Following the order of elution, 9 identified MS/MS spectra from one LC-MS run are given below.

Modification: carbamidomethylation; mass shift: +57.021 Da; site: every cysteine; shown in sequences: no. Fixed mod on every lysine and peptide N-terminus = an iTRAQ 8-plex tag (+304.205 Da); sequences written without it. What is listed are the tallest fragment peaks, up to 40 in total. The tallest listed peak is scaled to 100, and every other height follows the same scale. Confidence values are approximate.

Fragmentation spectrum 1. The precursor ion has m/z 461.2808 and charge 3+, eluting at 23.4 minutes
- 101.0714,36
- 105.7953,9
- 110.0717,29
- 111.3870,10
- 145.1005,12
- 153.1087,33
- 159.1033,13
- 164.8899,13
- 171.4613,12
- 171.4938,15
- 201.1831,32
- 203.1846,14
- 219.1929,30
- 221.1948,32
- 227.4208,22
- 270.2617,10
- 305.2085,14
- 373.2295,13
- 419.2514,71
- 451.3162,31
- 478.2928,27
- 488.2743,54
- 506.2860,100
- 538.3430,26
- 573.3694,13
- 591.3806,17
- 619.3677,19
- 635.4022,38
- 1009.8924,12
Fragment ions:
* 101.07 = immonium Q
* 305.21 = intact tag
* 373.23 = y(4)-H2O^2
* 419.25 = b(1)
* 451.32 = y(1)
* 478.29 = a(2)
* 488.27 = b(2)-H2O
* 506.29 = b(2)
* 538.34 = y(2)
* 591.38 = a(3)
* 619.37 = b(3)
* 635.40 = y(3)
Top hit: NSLQPSK
Estimated probability: 99%
Modifications: only the fixed ones

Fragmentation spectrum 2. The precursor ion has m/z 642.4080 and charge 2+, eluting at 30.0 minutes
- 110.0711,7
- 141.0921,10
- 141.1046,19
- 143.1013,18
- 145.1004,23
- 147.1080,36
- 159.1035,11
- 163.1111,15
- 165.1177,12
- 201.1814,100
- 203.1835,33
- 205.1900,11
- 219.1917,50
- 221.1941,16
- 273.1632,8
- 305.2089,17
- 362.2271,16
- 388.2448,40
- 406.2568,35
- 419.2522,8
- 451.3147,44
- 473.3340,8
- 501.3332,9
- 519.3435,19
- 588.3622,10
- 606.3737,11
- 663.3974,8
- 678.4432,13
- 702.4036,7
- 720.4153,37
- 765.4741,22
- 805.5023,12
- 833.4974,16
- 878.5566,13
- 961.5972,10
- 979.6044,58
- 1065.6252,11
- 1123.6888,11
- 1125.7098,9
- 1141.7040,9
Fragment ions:
* 305.21 = intact tag
* 406.26 = b(1)
* 451.31 = y(1)
* 501.33 = b(2)-H2O
* 519.34 = b(2)
* 588.36 = b(3)-H2O
* 606.37 = b(3)
* 663.40 = b(4)
* 678.44 = y(4)
* 702.40 = b(5)-H2O
* 720.42 = b(5)
* 765.47 = y(5)
* 805.50 = a(6)
* 833.50 = b(6)
* 878.56 = y(6)
Top hit: TLSGGIK
Estimated probability: 99%
Modifications: only the fixed ones

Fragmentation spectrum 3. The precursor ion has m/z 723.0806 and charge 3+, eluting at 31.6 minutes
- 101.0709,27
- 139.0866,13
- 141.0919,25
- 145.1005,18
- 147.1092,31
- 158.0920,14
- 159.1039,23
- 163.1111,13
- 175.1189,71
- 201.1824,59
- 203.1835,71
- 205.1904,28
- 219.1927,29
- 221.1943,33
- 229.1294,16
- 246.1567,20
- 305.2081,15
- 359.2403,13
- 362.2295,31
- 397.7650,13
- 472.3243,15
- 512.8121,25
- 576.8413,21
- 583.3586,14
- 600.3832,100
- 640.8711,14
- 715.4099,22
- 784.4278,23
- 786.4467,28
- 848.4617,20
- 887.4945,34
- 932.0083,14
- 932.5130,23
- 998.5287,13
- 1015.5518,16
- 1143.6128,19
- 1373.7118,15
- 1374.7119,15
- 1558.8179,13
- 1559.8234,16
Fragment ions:
* 101.07 = immonium Q
* 158.09 = y(1)-NH3
* 175.12 = y(1)
* 229.13 = y(2)-NH3
* 246.16 = y(2)
* 359.24 = y(3)
* 362.23 = b(1)
* 397.77 = b(2)^2
* 472.32 = y(4)
* 512.81 = b(4)^2
* 576.84 = b(5)^2
* 583.36 = y(5)-NH3
* 600.38 = y(5)
* 640.87 = b(6)^2
* 715.41 = y(6)
* 784.43 = b(9)^2
* 786.45 = y(7)
* 848.46 = b(10)^2
* 887.49 = y(8)
* 998.53 = y(9)-NH3
* 1015.55 = y(9)
* 1143.61 = y(10)
* 1373.71 = y(12)
* 1374.71 = y(12) M+1
Top hit: GKTEQQTADQLLAR
Estimated probability: 99%
Modifications: only the fixed ones

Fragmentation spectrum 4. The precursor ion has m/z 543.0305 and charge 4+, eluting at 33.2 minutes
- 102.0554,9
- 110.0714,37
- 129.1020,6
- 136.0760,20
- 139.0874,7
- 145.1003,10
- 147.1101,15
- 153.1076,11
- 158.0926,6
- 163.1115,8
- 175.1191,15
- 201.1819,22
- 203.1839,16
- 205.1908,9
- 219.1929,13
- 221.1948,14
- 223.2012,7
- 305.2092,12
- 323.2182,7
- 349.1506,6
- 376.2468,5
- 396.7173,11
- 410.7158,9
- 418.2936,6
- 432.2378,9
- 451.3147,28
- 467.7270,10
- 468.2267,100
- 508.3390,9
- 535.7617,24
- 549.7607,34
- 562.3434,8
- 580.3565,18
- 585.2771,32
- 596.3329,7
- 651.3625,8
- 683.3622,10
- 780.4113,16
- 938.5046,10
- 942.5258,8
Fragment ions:
* 102.06 = immonium E
* 110.07 = immonium H
* 136.08 = immonium Y
* 305.21 = intact tag
* 410.72 = b(4)^2
* 451.31 = y(1)
* 468.23 = b(5)^2
* 549.76 = b(6)^2
* 562.34 = y(2)-H2O
* 580.36 = y(2)
* 585.28 = b(7)^2
* 596.33 = b(2)
* 683.36 = b(3)
Top hit: YQSHDYAFSSVEK
Estimated probability: 99%
Modifications: only the fixed ones

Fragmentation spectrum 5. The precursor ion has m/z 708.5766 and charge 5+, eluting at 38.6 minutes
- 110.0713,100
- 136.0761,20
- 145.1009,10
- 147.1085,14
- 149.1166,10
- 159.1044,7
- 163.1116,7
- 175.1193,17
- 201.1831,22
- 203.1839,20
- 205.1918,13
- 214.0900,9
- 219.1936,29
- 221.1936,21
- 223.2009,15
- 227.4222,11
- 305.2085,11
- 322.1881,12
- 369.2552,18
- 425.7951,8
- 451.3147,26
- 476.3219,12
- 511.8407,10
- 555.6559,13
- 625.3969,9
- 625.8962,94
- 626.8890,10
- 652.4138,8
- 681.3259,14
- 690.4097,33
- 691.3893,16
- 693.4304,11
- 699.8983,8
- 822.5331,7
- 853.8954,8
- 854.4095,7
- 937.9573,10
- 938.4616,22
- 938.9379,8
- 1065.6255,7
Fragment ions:
* 110.07 = immonium H
* 136.08 = immonium Y
* 175.12 = y(1)
* 305.21 = intact tag
* 322.19 = y(2)
* 369.26 = b(1)^2
* 425.80 = b(2)^2
* 476.32 = b(3)^2
* 511.84 = b(4)^2
* 555.66 = b(9)^3
* 625.90 = b(6)^2
* 681.33 = y(5)
* 853.90 = y(11)^2
* 937.96 = y(13)^2
Top hit: KLTALDYHNPAGFNCKDETEFR
Estimated probability: 90%
Modifications: only the fixed ones

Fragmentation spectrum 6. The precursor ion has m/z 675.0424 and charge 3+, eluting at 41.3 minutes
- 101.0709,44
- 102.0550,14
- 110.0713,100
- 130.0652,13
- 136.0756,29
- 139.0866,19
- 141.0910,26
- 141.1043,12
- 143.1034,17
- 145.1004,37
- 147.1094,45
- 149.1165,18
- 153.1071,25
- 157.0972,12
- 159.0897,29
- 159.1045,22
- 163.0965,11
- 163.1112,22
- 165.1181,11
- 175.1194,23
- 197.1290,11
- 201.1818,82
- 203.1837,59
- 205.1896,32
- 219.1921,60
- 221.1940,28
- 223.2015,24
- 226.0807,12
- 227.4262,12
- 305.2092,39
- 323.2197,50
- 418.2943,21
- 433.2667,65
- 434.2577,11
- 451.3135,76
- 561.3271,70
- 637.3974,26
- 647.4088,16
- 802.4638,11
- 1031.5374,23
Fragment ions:
* 101.07 = immonium Q
* 159.09 = immonium W
* 305.21 = intact tag
* 433.27 = b(1)
* 451.31 = y(1)
* 561.33 = b(2)
* 637.40 = y(2)
* 802.46 = b(4)
* 1031.54 = b(6)
Top hit: QQIQNDLNQWK
Estimated probability: 99%
Modifications: only the fixed ones

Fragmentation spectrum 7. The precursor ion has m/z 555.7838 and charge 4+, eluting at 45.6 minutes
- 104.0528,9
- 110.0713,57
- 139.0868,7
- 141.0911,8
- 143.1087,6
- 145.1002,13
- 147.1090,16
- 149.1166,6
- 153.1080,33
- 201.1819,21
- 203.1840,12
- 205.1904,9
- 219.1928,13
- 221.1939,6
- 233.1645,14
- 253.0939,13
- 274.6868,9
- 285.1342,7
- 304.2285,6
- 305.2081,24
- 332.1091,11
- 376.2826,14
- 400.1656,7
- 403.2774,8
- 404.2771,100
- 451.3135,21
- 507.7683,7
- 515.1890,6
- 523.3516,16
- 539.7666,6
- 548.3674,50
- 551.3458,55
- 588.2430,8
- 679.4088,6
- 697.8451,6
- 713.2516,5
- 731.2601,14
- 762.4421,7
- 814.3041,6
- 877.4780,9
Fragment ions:
* 104.05 = immonium M
* 110.07 = immonium H
* 253.09 = int. HD
* 274.69 = y(2)^2
* 285.13 = int. FH
* 305.21 = intact tag
* 332.11 = int. TDD
* 376.28 = a(1)
* 404.28 = b(1)
* 451.31 = y(1)
* 507.77 = y(6)-CH4SO^2
* 515.19 = int. DDFH
* 523.35 = a(2)
* 539.77 = y(6)^2
* 548.37 = y(2)
* 551.35 = b(2)
* 679.41 = y(3)
* 697.85 = b(9)^2
* 762.44 = y(4)-CH4SO
Top hit: VFITDDFHDM(ox)MPK
Estimated probability: 90%
Other contenders: VFITDDFHDMM(ox)PK - 5%
These differ only in where the modification sits.
Modifications: oxidation on M10

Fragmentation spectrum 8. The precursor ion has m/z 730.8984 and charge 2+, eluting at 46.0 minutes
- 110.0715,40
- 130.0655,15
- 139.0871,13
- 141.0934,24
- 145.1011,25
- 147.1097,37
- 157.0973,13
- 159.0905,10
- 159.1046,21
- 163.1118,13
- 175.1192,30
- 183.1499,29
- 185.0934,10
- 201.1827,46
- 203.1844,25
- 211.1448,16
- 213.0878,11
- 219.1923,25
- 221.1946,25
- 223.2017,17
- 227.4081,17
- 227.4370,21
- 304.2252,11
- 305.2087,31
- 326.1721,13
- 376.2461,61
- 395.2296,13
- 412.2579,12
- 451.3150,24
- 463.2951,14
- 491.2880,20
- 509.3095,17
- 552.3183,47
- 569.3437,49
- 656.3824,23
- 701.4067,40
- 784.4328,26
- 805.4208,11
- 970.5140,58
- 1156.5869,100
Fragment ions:
* 159.09 = immonium W
* 175.12 = y(1)
* 395.23 = int. SPPL
* 463.30 = a(1)
* 491.29 = b(1)
* 552.32 = y(5)-NH3
* 569.34 = y(5)
* 656.38 = y(6)
* 784.43 = y(7)
* 805.42 = b(3)
* 970.51 = y(8)
Top hit: WWQSPPLSR
Estimated probability: 98%
Modifications: only the fixed ones

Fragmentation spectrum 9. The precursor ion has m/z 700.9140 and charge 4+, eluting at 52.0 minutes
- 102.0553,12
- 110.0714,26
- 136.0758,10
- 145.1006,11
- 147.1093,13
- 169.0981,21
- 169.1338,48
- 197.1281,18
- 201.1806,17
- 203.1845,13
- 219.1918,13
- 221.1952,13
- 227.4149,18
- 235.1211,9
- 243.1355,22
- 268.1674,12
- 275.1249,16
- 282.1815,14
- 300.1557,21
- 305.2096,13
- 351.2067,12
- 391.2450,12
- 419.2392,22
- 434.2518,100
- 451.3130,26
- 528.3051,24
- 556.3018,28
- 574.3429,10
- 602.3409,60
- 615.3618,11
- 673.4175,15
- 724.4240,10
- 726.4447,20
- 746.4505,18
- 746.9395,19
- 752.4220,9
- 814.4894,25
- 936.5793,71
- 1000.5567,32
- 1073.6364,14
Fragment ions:
* 102.06 = immonium E
* 110.07 = immonium H
* 169.10 = int. PA
* 169.13 = int. PV-CO
* 197.13 = int. PV
* 275.12 = int. HH
* 282.18 = int. PAL
* 300.16 = int. LEG
* 305.21 = intact tag
* 419.24 = int. PALH
* 434.25 = b(1)
* 451.31 = y(1)
* 574.34 = a(3)
* 602.34 = b(3)
* 615.36 = int. PVPALH
* 726.44 = y(3)
* 746.45 = y(10)^2
* 814.49 = b(5)
* 936.58 = y(5)
* 1000.56 = b(7)
* 1073.64 = y(6)
Top hit: EPAVLEGLPVPALHHPIFQK
Estimated probability: 90%
Modifications: only the fixed ones

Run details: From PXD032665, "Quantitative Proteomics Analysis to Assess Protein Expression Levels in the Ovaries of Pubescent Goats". Biological source: Capra hircus. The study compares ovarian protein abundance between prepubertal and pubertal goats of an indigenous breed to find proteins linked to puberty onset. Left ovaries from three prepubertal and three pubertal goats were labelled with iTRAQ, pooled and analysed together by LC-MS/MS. Sample details: strain: Anhui white goat; material: ovary; itraq mix: prepubertal and pubertal ovaries. Enzymatic digestion was performed using trypsin. The experiment used Q Exactive HF as its mass spectrometer.